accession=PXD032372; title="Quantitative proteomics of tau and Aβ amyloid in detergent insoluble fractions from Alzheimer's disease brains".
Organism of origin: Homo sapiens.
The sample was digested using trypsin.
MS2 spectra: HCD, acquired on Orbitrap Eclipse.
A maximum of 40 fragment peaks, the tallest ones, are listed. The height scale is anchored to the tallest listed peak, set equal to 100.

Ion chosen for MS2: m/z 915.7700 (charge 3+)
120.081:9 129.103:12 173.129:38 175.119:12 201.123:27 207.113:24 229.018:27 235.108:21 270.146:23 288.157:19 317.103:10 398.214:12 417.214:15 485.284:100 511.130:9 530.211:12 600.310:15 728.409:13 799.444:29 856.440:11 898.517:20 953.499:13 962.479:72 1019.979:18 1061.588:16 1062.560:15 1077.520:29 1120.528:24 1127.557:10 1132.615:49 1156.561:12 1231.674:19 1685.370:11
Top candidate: SISFASGGDPDTTDYVAYVAKDPVNR - 0.99
Modifications: none | Chemical formula: C120H181N31O43 | Matched intensity: 78% | Protein: SHC-transforming protein 3 (SHC3, Q92529) | Species: Homo sapiens | Measured neutral mass: 2744.288 Da
Annotated peaks:
120.081 9 immonium F
129.103 12 n/a
173.129 38 a2
175.119 12 y1
201.123 27 b2
207.113 24 internal SF-28
229.018 27 n/a
235.108 21 internal SF
270.146 23 b3-18
288.157 19 b3
317.103 10 n/a
398.214 12 n/a
417.214 15 b4-18
485.284 100 y4
511.130 9 n/a
530.211 12 internal PDTTD
600.310 15 y5
728.409 13 y6
799.444 29 y7
856.440 11 y15^2+
898.517 20 y8
953.499 13 n/a
962.479 72 y17^2+
1019.979 18 y18^2+
1061.588 16 y9
1062.560 15 n/a
1077.520 29 n/a
1120.528 24 y21^2+
1127.557 10 n/a
1132.615 49 y10
1156.561 12 n/a
1231.674 19 y11
1685.370 11 n/a